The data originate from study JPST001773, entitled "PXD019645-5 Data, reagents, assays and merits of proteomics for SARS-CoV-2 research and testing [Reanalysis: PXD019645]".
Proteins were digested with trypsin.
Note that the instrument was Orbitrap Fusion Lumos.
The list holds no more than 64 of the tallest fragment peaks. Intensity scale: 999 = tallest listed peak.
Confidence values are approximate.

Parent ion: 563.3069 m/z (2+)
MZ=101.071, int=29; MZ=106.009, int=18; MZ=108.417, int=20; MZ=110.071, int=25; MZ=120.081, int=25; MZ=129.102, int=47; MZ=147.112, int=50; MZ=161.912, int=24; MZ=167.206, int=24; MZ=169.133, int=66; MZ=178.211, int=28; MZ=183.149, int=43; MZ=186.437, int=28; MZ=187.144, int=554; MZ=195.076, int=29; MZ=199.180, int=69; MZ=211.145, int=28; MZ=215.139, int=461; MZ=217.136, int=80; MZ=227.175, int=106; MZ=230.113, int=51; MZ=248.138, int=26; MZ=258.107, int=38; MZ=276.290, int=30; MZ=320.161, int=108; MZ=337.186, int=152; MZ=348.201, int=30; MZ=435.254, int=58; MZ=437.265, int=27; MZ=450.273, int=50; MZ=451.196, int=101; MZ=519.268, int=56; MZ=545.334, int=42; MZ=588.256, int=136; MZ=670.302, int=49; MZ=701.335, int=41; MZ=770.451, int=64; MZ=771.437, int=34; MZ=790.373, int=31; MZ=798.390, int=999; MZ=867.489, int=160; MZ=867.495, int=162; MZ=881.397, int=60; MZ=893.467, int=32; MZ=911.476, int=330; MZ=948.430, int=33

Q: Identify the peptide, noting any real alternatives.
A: TLLPLHC[Carbamidomethyl]GSK (almost certain, 99%)

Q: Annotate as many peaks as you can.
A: 147.112 -> y1, 451.196 -> y4, 588.256 -> y5, 701.335 -> y6, 798.390 -> y7, 911.476 -> y8, 215.139 -> b2, 129.102 -> y1-18, 893.467 -> y8-18, 187.144 -> a2, 183.149 -> int LP-28, 199.180 -> int LL-28, 211.145 -> int LP, 227.175 -> int LL, 348.201 -> int PLH, 110.071 -> imm. H

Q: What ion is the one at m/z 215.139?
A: m/z 215.139 corresponds to b2, i.e. the first 2 residues (TL), charge 1+.